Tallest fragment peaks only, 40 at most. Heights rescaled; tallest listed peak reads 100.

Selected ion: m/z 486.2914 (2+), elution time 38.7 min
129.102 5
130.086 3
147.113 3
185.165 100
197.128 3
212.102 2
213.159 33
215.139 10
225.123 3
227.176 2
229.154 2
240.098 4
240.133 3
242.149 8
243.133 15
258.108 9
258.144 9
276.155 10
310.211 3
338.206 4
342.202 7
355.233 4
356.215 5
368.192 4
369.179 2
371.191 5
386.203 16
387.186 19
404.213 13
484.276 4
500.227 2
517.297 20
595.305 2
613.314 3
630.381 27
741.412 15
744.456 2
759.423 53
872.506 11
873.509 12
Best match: VLELIQEK
Certainty: 0.99
Modifications: none | Molecular formula: C44H78N10O14 | Calculated monoisotopic mass: 970.5699 Da | Precursor error: -1.7 ppm | Matched intensity: 94% | Bond coverage: 7 of 7 | Protein: RUN and FYVE domain-containing protein 4 (RUFY4, Q6ZNE9) | Protein's organism: Homo sapiens | Observed mass: 970.568 Da | Order not fixed by the main ion series: none
Annotation:
129.102 5 y1-H2O
130.086 3 y1-NH3
147.113 3 y1
185.165 100 a2
197.128 3 ?
212.102 2 ?
213.159 33 b2
215.139 10 int. LE-CO
225.123 3 int. LE-H2O
227.176 2 int. LI
229.154 2 ?
240.098 4 int. QE-H2O
240.133 3 ?
242.149 8 int. IQ
243.133 15 int. LE
258.108 9 int. QE
258.144 9 y2-H2O
276.155 10 y2
310.211 3 ?
338.206 4 int. LEL-H2O
342.202 7 b3
355.233 4 int. LIQ
356.215 5 int. LEL
368.192 4 ?
369.179 2 ?
371.191 5 int. IQE
386.203 16 y3-H2O
387.186 19 y3-NH3
404.213 13 y3
484.276 4 int. ELIQ
500.227 2 ?
517.297 20 y4
595.305 2 ?
613.314 3 ?
630.381 27 y5
741.412 15 y6-H2O
744.456 2 ?
759.423 53 y6
872.506 11 y7
873.509 12 y7 isotope

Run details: Taxon: Homo sapiens. Protease: trypsin. Fragment ions were generated by HCD.